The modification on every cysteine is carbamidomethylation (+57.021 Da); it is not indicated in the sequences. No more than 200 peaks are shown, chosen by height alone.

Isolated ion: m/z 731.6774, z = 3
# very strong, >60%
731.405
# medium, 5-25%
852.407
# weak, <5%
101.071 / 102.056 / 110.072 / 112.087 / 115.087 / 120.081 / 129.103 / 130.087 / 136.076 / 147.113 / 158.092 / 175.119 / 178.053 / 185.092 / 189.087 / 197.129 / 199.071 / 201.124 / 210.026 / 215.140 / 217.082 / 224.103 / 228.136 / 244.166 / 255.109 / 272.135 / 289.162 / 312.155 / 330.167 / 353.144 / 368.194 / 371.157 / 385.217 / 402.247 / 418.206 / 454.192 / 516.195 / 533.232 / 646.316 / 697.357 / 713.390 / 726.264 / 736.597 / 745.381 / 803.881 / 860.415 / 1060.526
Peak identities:
175.119 → y1+ +R
289.162 → y2+ +N
418.206 → y3+ +E
533.232 → y4+ +D
646.316 → y5+ +L
745.381 → y6+ +V
860.415 → y7+ +D
1060.526 → y9+ +SI
803.881 → y14++
852.407 → y15++ +P
217.082 → b2+ +ES
158.092 → y1-NH3+
272.135 → y2-NH3+
199.071 → b2-H2O+
371.157 → b4-H2O+
102.056 → a1+
189.087 → a2+
185.092 → PS internal
201.124 → SI internal
516.195 → PSTDD internal
112.087 → imm. R-NH3
Peptide: ESATTPSTDDKSIDVLDENR (0.99)
Formula: C88H145N25O40
Measured neutral mass: 2192.010 Da

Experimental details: Sampled organism(s): Polytomella sp. SAG 198.80. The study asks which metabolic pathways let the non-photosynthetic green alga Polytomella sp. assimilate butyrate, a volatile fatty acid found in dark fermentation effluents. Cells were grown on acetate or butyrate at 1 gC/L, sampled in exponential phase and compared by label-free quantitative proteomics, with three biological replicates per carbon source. For digestion, trypsin was used. The data come from Q Exactive HF.